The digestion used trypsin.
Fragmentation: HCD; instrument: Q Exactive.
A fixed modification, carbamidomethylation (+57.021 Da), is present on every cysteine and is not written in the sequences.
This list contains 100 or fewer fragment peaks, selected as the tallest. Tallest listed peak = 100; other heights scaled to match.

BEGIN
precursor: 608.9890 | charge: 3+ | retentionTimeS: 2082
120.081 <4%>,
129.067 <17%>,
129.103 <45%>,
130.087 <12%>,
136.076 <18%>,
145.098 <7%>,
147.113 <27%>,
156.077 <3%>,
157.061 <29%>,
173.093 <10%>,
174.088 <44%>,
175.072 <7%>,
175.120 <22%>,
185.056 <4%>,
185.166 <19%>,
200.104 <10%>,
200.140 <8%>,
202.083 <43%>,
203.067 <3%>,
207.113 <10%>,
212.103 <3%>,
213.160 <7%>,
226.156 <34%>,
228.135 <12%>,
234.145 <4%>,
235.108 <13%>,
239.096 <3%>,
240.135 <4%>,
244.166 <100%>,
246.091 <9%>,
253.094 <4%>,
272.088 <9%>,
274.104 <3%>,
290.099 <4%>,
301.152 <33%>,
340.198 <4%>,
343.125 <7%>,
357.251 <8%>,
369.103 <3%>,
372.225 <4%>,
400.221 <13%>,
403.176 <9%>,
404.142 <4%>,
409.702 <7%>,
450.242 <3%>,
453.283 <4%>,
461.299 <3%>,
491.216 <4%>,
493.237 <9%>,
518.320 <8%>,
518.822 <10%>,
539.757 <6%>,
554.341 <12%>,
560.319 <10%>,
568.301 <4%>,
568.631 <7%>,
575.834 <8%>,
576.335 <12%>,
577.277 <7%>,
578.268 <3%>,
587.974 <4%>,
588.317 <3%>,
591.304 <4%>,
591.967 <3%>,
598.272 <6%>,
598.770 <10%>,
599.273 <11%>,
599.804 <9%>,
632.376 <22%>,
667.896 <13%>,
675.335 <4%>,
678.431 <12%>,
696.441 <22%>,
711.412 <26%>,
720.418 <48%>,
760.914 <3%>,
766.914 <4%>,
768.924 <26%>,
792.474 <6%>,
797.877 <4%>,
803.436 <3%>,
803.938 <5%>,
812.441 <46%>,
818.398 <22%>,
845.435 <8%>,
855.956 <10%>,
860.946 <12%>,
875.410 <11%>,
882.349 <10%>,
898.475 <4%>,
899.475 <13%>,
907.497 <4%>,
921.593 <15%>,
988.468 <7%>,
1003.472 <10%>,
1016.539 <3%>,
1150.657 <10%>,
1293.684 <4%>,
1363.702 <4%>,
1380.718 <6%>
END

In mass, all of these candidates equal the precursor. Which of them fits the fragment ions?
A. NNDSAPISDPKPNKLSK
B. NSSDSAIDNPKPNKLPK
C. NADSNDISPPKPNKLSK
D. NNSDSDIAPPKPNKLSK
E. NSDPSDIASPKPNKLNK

B, peptide NSSDSAIDNPKPNKLPK. Matches among the b and y ions: 3 for A, 17 for B, 3 for C, 3 for D and 4 for E.

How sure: 0.99
Peak identities: 129.103 [y1-H2O+], 130.087 [y1-NH3+], 147.113 [y1+], 174.088 [a2+], 185.056 [b2-NH3+], 202.083 [b2+], 226.156 [y2-H2O+], 244.166 [y2+], 272.088 [b3-NH3+], 274.104 [DSA internal], 290.099 [SSD internal], 340.198 [NPK internal], 357.251 [y3+], 404.142 [b4+], 453.283 [PNKL internal], 461.299 [y8++], 518.320 [y9++], 518.822 [y9++ M+1], 575.834 [y10++], 576.335 [y10++ M+1], 632.376 [y11++], 667.896 [y12++], 678.431 [PKPNKL internal], 696.441 [y6+], 711.412 [y13++], 768.924 [y14++], 803.436 [y15-H2O++], 803.938 [y15-H2O++ M+1], 812.441 [y15++], 855.956 [y16++], 921.593 [y8+], 1150.657 [y10+]